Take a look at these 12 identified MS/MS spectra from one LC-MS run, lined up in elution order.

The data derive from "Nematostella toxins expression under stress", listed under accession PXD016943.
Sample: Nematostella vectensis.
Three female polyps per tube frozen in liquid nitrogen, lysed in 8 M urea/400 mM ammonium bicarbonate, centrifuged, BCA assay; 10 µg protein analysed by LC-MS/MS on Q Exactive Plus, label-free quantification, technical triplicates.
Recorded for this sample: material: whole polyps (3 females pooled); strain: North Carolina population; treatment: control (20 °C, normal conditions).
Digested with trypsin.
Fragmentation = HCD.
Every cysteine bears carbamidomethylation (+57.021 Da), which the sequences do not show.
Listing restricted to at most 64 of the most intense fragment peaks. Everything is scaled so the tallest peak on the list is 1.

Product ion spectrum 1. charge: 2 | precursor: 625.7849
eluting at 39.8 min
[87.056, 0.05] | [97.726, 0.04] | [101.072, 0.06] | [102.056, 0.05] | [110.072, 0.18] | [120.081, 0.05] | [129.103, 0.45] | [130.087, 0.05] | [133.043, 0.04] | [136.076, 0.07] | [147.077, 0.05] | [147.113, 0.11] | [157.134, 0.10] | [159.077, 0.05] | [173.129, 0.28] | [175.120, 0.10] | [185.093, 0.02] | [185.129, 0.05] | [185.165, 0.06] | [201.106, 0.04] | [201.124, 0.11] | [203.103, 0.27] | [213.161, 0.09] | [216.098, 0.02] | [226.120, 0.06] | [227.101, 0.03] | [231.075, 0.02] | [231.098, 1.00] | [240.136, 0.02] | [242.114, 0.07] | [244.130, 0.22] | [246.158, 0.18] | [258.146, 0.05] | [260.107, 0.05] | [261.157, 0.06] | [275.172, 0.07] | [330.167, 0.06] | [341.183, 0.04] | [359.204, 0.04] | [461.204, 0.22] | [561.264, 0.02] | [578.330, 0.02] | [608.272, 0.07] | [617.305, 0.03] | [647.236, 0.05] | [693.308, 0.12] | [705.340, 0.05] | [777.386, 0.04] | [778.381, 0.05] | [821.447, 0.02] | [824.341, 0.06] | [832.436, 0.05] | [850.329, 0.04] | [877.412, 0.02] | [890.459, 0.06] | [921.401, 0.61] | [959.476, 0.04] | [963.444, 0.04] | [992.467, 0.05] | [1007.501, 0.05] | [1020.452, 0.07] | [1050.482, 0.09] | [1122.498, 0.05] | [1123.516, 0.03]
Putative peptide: TEVPMSESDQK
Confidence: 0.99
Error: +4.5 ppm | Matched intensity: 51% | Bond coverage: 6 of 10 | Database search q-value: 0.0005 | Precursor neutral mass: 1249.555 Da
Explained peaks: 147.11 y1+, 275.17 y2+, 693.31 y6+, 824.34 y7+, 921.40 y8+, 461.20 y8++, 231.10 b2+, 330.17 b3+, 129.10 y1-H2O+, 130.09 y1-NH3+, 258.15 y2-NH3+, 203.10 a2+, 647.24 PMSESD internal, 101.07 immonium Q, 102.06 immonium E

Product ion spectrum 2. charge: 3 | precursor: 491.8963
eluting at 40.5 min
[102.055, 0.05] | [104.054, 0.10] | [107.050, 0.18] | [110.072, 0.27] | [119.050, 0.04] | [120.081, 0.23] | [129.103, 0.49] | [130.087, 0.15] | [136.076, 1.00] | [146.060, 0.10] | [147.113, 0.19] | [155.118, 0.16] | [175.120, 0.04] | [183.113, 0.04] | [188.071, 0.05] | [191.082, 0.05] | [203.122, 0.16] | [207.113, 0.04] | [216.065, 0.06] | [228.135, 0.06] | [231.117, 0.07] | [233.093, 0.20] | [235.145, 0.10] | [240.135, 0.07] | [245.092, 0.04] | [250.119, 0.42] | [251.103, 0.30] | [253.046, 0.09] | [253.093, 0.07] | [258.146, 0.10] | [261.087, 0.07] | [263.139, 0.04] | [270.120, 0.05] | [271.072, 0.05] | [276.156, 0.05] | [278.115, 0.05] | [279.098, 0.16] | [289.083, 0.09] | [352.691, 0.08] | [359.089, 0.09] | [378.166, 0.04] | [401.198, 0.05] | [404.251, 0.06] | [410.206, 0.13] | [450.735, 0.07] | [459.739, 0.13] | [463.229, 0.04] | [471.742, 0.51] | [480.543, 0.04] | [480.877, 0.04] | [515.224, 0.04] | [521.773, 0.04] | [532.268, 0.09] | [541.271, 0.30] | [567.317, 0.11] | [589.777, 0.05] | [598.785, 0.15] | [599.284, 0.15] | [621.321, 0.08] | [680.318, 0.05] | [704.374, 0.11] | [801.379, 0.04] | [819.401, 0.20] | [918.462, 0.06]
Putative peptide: NYDYVDHYKEK
Confidence: 0.99
Error: +6.7 ppm | Matched intensity: 65% | Bond coverage: 10 of 10 | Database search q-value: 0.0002 | Precursor neutral mass: 1472.667 Da
Explained peaks: 147.11 y1+, 276.16 y2+, 404.25 y3+, 567.32 y4+, 704.37 y5+, 352.69 y5++, 819.40 y6+, 410.21 y6++, 918.46 y7+, 459.74 y7++, 541.27 y8++, 598.79 y9++, 680.32 y10++, 278.12 b2+, 129.10 y1-H2O+, 130.09 y1-NH3+, 258.15 y2-H2O+, 401.20 y6-H2O++, 450.74 y7-H2O++, 532.27 y8-H2O++, 589.78 y9-H2O++, 261.09 b2-NH3+, 250.12 a2+, 235.15 YV-CO internal, 251.10 YD-CO internal, 253.09 DH internal, 263.14 YV internal, 279.10 YD internal, 378.17 DYV internal, 515.22 YVDH internal, 102.06 immonium E, 110.07 immonium H, 136.08 immonium Y, 599.28 y9++ 13C

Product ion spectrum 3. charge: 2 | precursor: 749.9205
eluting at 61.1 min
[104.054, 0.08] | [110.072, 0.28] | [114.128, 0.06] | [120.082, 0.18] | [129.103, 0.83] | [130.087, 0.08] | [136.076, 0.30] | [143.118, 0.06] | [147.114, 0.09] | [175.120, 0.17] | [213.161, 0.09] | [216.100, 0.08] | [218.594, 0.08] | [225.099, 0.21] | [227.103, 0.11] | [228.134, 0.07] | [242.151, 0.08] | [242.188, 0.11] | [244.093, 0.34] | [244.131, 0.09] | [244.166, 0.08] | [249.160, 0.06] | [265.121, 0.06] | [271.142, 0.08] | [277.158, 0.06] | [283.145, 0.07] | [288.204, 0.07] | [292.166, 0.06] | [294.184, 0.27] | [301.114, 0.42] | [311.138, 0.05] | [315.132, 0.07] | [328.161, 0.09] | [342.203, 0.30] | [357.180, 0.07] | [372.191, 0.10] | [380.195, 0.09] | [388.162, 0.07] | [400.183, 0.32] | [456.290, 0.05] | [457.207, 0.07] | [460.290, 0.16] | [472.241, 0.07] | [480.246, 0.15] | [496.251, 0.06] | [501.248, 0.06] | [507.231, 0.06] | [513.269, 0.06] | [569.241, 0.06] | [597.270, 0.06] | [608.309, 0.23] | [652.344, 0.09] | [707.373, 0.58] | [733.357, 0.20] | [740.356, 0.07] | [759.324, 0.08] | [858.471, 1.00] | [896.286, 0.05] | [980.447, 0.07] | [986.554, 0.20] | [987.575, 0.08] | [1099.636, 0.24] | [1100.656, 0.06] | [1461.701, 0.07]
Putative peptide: NEGVLKPSVDITAR
Confidence: 0.99
Error: +7.6 ppm | Matched intensity: 32% | Bond coverage: 7 of 13 | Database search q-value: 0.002 | Precursor neutral mass: 1497.826 Da
Explained peaks: 175.12 y1+, 460.29 y4+, 858.47 y8+, 986.55 y9+, 1099.64 y10+, 244.09 b2+, 301.11 b3+, 400.18 b4+, 513.27 b5+, 216.10 a2+, 372.19 a4+

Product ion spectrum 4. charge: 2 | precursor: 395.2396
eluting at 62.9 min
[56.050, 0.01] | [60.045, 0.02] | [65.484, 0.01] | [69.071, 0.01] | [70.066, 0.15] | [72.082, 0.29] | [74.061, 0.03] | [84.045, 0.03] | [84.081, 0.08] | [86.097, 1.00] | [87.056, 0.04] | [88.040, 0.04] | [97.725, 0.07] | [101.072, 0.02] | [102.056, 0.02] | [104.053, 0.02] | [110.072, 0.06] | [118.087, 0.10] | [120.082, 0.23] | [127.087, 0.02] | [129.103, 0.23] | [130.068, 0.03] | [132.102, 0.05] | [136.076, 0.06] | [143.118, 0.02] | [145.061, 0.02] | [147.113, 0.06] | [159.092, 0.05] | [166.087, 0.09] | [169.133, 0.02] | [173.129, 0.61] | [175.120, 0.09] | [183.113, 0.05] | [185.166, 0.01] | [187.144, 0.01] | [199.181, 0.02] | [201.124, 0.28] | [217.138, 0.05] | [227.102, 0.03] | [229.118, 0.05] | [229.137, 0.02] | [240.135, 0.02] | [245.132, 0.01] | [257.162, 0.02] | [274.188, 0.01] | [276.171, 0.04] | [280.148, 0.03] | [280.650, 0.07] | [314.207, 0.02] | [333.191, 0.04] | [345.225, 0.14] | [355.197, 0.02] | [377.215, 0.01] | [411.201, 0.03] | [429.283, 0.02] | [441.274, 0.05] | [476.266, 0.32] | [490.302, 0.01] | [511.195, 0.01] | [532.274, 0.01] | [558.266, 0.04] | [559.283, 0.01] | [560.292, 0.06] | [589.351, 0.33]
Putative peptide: SLIMAVR
Confidence: 0.95
Error: +8.6 ppm | Matched intensity: 60% | Bond coverage: 5 of 6 | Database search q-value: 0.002 | Precursor neutral mass: 788.465 Da
Explained peaks: 175.12 y1+, 274.19 y2+, 345.23 y3+, 476.27 y4+, 589.35 y5+, 201.12 b2+, 314.21 b3+, 257.16 y2-NH3+, 183.11 b2-H2O+, 60.05 a1+, 173.13 a2+, 217.14 IM-CO internal, 245.13 IM internal, 72.08 immonium V, 86.10 immonium L/I, 104.05 immonium M

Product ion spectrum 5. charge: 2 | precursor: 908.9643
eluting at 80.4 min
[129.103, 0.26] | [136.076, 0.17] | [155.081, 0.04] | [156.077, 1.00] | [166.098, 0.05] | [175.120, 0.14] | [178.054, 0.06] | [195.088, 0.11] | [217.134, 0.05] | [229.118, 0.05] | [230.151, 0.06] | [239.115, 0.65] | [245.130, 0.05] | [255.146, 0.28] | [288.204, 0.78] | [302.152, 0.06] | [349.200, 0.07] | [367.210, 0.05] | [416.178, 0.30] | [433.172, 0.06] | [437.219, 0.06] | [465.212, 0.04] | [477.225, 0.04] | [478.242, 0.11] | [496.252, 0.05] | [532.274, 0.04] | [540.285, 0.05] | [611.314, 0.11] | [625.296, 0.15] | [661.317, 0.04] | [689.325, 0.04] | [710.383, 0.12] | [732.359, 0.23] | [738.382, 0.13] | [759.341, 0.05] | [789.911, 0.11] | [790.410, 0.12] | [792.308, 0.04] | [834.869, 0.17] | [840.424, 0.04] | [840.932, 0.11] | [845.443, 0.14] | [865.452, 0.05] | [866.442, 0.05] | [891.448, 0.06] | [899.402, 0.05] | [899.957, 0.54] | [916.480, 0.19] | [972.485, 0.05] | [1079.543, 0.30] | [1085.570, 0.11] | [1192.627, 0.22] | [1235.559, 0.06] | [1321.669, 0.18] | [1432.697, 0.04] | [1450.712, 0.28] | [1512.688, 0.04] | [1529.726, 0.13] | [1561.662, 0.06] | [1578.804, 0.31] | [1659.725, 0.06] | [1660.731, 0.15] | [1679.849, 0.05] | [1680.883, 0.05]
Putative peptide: HTKEEIYAIAEEDLR
Confidence: 0.99
Error: +7.6 ppm | Matched intensity: 61% | Bond coverage: 13 of 14 | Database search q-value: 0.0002 | Precursor neutral mass: 1815.914 Da
Explained peaks: 175.12 y1+, 288.20 y2+, 532.27 y4+, 661.32 y5+, 732.36 y6+, 845.44 y7+, 916.48 y8+, 1079.54 y9+, 1192.63 y10+, 1321.67 y11+, 1450.71 y12+, 1578.80 y13+, 789.91 y13++, 1679.85 y14+, 840.42 y14++, 239.12 b2+, 367.21 b3+, 496.25 b4+, 625.30 b5+, 738.38 b6+, 972.49 b8+, 1085.57 b9+, 1529.73 b13+, 1432.70 y12-H2O+, 349.20 b3-H2O+, 478.24 b4-H2O+, 1512.69 b13-NH3+, 710.38 a6+, 899.96 parent-H2O++, 229.12 DL internal, 230.15 TK internal, 136.08 immonium Y, 790.41 y13++ 13C

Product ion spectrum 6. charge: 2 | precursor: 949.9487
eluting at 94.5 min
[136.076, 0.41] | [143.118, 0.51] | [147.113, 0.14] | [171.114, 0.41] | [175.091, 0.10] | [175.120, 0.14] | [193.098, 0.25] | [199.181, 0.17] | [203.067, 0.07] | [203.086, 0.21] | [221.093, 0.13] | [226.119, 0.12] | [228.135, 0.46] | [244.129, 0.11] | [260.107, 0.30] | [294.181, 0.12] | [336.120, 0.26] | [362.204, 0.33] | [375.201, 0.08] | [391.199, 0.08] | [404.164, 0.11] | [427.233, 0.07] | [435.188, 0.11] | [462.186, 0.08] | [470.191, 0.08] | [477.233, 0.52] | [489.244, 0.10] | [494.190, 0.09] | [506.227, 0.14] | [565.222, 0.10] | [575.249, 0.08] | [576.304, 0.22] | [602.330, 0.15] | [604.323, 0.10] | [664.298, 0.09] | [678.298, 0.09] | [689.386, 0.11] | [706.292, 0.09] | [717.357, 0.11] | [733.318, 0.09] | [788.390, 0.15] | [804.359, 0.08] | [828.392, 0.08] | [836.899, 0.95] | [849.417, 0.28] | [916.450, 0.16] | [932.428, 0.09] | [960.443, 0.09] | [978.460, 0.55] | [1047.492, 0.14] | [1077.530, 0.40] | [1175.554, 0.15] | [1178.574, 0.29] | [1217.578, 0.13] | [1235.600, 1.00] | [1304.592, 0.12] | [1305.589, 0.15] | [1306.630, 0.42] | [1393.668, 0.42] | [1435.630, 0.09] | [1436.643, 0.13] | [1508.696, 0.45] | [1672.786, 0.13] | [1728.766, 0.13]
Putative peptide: AVGYDSAGTVECLVDSQK
Confidence: 0.99
Error: +5.3 ppm | Matched intensity: 64% | Bond coverage: 15 of 17 | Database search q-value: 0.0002 | Precursor neutral mass: 1897.883 Da
Explained peaks: 147.11 y1+, 362.20 y3+, 477.23 y4+, 576.30 y5+, 689.39 y6+, 849.42 y7+, 978.46 y8+, 1077.53 y9+, 1178.57 y10+, 1235.60 y11+, 1306.63 y12+, 1393.67 y13+, 1508.70 y14+, 171.11 b2+, 228.14 b3+, 391.20 b4+, 506.23 b5+, 664.30 b7+, 960.44 y8-H2O+, 1217.58 y11-H2O+, 575.25 b6-H2O+, 804.36 b9-H2O+, 1305.59 b13-H2O+, 143.12 a2+, 193.10 GY-CO internal, 203.07 DS internal, 221.09 GY internal, 336.12 GYD internal, 435.19 VGYD internal, 136.08 immonium Y

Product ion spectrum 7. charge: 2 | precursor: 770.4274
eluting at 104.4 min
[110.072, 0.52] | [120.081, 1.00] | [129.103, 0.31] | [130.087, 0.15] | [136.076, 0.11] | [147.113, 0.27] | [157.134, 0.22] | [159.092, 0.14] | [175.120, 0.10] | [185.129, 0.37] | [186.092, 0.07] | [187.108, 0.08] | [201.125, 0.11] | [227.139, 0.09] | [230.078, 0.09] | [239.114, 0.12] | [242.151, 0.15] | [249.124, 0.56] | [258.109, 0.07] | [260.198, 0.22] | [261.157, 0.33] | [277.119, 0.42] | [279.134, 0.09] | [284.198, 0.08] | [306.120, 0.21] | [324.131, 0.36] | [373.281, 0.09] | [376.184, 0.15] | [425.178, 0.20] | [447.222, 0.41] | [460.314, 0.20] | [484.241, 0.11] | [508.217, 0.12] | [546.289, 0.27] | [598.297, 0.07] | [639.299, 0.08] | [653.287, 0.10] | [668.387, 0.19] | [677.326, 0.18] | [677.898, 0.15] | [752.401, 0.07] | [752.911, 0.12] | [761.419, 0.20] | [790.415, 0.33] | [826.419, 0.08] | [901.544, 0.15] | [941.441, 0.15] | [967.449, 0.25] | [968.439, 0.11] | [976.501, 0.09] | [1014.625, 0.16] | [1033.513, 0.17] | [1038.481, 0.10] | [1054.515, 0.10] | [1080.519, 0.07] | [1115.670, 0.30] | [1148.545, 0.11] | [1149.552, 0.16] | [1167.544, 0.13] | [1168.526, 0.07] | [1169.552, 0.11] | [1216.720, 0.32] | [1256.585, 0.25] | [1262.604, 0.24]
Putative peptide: GEHTTLDNVISLIK
Confidence: 0.99
Error: +6.4 ppm | Matched intensity: 35% | Bond coverage: 9 of 13 | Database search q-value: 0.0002 | Precursor neutral mass: 1538.840 Da
Explained peaks: 147.11 y1+, 260.20 y2+, 373.28 y3+, 460.31 y4+, 901.54 y8+, 1014.63 y9+, 1115.67 y10+, 1216.72 y11+, 324.13 b3+, 425.18 b4+, 967.45 b9+, 129.10 y1-H2O+, 130.09 y1-NH3+, 668.39 y12-H2O++, 306.12 b3-H2O+, 508.22 b5-H2O+, 1149.55 b11-H2O+, 761.42 parent-H2O++, 110.07 immonium H
Probable second peptide in the scan: FENDGWLMVADNK, charge 2, m/z 769.86; its peaks: 261.16 y2+, 277.12 b2+, 376.18 y3+, 447.22 y4+, 546.29 y5+, 677.33 y6+, 790.42 y7+, 1033.51 y9+, 1148.55 y10+

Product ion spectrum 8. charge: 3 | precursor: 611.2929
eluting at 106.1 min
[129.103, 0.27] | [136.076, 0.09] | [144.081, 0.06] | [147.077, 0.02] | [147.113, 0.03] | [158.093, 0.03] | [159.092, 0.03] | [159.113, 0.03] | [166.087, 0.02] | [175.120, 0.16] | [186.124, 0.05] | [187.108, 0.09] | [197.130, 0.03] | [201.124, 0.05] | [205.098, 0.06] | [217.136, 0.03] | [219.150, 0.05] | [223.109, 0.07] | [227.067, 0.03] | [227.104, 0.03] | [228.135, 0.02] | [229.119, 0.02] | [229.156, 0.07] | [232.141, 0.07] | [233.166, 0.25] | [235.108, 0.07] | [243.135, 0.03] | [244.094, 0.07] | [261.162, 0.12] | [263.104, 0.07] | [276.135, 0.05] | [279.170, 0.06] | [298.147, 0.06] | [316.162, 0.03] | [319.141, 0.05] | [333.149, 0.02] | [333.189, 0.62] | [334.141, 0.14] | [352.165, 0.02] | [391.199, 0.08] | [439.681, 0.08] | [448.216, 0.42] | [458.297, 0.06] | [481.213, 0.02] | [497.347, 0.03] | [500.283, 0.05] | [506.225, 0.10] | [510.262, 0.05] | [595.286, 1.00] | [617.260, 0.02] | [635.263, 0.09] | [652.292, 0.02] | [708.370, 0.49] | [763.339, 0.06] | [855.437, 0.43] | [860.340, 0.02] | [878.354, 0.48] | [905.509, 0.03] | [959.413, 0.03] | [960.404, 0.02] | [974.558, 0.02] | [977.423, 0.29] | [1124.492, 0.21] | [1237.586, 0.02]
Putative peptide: KDFDEQDVFLFDTGR
Confidence: 0.99
Error: +7.9 ppm | Matched intensity: 74% | Bond coverage: 11 of 14 | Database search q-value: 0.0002 | Precursor neutral mass: 1830.857 Da
Explained peaks: 175.12 y1+, 232.14 y2+, 333.19 y3+, 448.22 y4+, 595.29 y5+, 298.15 y5++, 708.37 y6+, 855.44 y7+, 391.20 b3+, 506.23 b4+, 635.26 b5+, 878.35 b7+, 439.68 b7++, 977.42 b8+, 1124.49 b9+, 1237.59 b10+, 158.09 y1-NH3+, 316.16 y3-NH3+, 227.10 b2-NH3+, 617.26 b5-H2O+, 860.34 b7-H2O+, 959.41 b8-H2O+, 960.40 b8-NH3+, 233.17 FL-CO internal, 235.11 DF-CO internal, 244.09 QD internal, 261.16 FL internal, 263.10 DF internal

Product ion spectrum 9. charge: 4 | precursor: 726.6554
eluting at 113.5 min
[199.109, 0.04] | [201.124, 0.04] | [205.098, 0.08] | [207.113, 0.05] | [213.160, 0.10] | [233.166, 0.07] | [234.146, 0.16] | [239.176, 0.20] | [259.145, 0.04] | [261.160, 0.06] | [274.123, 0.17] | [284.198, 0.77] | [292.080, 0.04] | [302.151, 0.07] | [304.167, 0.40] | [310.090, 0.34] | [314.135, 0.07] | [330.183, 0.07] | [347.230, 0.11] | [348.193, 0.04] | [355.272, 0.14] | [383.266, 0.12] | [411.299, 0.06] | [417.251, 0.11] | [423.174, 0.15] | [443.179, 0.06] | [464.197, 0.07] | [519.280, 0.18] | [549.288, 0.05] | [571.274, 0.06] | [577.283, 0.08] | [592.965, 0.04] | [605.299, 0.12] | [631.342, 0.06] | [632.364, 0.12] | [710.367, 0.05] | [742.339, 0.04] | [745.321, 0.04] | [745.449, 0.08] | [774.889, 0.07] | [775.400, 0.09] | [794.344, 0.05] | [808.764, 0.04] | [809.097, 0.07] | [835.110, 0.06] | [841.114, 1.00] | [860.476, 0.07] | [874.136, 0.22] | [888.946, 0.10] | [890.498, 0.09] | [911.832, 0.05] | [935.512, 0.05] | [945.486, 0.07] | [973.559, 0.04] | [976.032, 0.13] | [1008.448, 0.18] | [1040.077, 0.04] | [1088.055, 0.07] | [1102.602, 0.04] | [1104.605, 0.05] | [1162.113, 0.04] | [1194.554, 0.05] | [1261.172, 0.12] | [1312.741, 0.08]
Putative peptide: VAIVPTDEKGNPVRDPIELDLIGDISK
Confidence: 0.99
Error: +9.4 ppm | Matched intensity: 57% | Bond coverage: 19 of 26 | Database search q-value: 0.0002 | Precursor neutral mass: 2902.592 Da
Explained peaks: 234.15 y2+, 347.23 y3+, 519.28 y5+, 632.36 y6+, 745.45 y7+, 860.48 y8+, 973.56 y9+, 1102.60 y10+, 1312.74 y12+, 890.50 y16++, 976.03 y18++, 1040.08 y19++, 1104.61 y20++, 1162.11 y21++, 808.76 y22+++, 1261.17 y23++, 841.11 y23+++, 874.14 y24+++, 911.83 y25+++, 935.51 y26+++, 284.20 b3+, 383.27 b4+, 355.27 a4+, 199.11 PT internal, 201.12 IS internal, 213.16 IV internal, 314.14 PTD internal, 443.18 PTDE internal, 571.27 PTDEK internal, 809.10 y22+++ 13C

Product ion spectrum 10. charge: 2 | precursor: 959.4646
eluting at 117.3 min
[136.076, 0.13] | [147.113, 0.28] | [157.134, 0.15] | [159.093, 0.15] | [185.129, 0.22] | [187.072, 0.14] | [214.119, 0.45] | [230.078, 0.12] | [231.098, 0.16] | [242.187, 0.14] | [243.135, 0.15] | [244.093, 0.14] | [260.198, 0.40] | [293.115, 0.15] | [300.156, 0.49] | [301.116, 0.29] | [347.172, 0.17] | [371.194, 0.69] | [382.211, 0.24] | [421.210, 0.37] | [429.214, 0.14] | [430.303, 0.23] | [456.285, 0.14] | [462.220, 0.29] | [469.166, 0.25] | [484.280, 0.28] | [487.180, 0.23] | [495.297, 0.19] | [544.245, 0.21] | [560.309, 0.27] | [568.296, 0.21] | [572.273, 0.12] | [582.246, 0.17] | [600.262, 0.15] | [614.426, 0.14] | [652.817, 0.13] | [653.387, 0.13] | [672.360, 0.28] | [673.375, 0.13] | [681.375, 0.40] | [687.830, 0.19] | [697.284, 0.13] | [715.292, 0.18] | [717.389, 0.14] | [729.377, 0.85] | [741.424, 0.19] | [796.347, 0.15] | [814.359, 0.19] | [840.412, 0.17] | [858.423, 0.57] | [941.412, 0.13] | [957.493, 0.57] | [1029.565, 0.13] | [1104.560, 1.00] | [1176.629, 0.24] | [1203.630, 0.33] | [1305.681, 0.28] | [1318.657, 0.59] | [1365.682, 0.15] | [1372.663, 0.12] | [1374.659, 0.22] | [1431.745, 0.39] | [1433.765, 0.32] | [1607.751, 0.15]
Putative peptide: GAGDGELDVFVEGPLGEEK
Confidence: 0.99
Error: +7.4 ppm | Matched intensity: 49% | Bond coverage: 11 of 18 | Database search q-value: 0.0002 | Precursor neutral mass: 1916.915 Da
Explained peaks: 147.11 y1+, 462.22 y4+, 672.36 y6+, 729.38 y7+, 858.42 y8+, 957.49 y9+, 1104.56 y10+, 1203.63 y11+, 1318.66 y12+, 1431.75 y13+, 301.12 b4+, 487.18 b6+, 600.26 b7+, 715.29 b8+, 814.36 b9+, 840.41 y8-H2O+, 469.17 b6-H2O+, 697.28 b8-H2O+, 796.35 b9-H2O+, 572.27 a7+, 187.07 GE internal, 230.08 GDG internal, 243.14 EL internal, 244.09 AGD internal, 300.16 GEL internal

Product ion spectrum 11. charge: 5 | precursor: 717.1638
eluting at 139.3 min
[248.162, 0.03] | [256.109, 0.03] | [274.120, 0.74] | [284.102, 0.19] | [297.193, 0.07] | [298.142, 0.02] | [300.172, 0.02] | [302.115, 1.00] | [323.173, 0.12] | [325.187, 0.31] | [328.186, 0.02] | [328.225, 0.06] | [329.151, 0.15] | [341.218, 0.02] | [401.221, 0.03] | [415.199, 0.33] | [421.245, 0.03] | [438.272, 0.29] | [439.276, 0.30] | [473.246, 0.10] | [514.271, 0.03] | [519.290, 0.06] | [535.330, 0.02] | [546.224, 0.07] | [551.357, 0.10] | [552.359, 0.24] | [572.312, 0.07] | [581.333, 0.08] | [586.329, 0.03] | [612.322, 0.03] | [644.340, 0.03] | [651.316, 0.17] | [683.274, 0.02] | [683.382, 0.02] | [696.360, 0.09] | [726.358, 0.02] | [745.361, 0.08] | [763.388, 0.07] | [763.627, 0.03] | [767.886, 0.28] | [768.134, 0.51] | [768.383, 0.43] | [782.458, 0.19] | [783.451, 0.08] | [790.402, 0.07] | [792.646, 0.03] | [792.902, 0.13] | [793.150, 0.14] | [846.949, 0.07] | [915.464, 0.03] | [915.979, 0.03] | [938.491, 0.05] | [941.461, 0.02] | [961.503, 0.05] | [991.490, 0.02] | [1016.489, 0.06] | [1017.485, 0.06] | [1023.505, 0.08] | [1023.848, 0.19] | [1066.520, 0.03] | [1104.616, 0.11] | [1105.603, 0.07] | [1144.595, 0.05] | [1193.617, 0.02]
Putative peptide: DWIVPADFDHVGAEVTHLINEADVNKDGYLTK
Confidence: 0.90
Error: +9.8 ppm | Matched intensity: 41% | Bond coverage: 14 of 31 | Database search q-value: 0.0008 | Precursor neutral mass: 3580.783 Da
Explained peaks: 248.16 y2+, 581.33 y5+, 696.36 y6+, 938.49 y8+, 519.29 y9++, 612.32 y11++, 790.40 y14++, 846.95 y15++, 915.46 y16++, 644.34 y17+++, 1193.62 y22++, 1023.51 y28+++, 302.12 b2+, 415.20 b3+, 514.27 b4+, 284.10 b2-H2O+, 274.12 a2+, 341.22 LIN internal, 546.22 PADFD internal, 1023.85 y28+++ 13C

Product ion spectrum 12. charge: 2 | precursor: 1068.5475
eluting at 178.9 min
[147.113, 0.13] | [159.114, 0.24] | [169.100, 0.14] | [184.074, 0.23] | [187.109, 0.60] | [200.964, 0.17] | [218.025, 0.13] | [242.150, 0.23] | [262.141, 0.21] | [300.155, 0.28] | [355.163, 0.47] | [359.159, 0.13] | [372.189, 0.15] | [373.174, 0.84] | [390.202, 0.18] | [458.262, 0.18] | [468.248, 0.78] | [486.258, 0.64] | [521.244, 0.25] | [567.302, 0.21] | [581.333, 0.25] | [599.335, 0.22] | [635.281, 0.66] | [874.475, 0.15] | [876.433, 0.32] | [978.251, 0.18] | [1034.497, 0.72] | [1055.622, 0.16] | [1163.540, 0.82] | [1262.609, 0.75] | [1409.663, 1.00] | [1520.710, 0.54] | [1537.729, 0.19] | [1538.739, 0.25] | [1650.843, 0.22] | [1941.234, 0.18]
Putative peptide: SVADLIQFVEGTLQNMQDK
Confidence: 0.99
Error: +11.0 ppm | Matched intensity: 89% | Bond coverage: 14 of 18 | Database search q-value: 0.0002 | Precursor neutral mass: 2135.080 Da
Explained peaks: 147.11 y1+, 262.14 y2+, 390.20 y3+, 521.24 y4+, 635.28 y5+, 876.43 y7+, 1034.50 y9+, 1163.54 y10+, 1262.61 y11+, 1409.66 y12+, 1537.73 y13+, 1650.84 y14+, 187.11 b2+, 373.17 b4+, 486.26 b5+, 599.34 b6+, 874.48 b8+, 372.19 y3-H2O+, 1520.71 y13-NH3+, 169.10 b2-H2O+, 355.16 b4-H2O+, 468.25 b5-H2O+, 581.33 b6-H2O+, 159.11 a2+, 458.26 a5+, 242.15 IQ internal, 300.16 ADL internal, 1538.74 y13+ 13C